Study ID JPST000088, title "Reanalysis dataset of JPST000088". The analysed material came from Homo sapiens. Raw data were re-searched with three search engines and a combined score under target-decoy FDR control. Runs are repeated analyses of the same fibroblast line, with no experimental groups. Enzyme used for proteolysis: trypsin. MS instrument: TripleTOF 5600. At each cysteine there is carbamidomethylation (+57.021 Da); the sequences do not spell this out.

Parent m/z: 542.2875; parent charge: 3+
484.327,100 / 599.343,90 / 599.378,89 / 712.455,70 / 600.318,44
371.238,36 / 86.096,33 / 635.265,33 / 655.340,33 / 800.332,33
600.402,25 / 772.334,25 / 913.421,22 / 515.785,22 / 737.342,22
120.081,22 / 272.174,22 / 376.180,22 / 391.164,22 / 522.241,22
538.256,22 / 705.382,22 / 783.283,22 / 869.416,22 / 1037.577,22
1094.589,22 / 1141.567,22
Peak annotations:
| m/z | ion |
|---|---|
| 86.096 | L/I immonium |
| 120.081 | F immonium |
| 272.174 | y2 |
| 371.238 | y3 |
| 391.164 | b3 |
| 484.327 | y4 |
| 599.343 | y5 |
| 772.334 | a6 |
| 800.332 | b6 |
| 913.421 | b7 |
Best candidate: FDQFDFLIDIVPR, 99%
Chemical formula: C78H113N17O21
Calculated monoisotopic mass: 1623.8297 Da
Precursor mass error: +6.7 ppm
Explained intensity: 43%
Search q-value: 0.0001
Source protein: Nuclear transcription factor Y subunit gamma (NFYC, Q13952)
Position in protein: 108-120
Protein's organism: Homo sapiens
Residues the ladder does not order: F1-Q3, F4-F6, P12-R13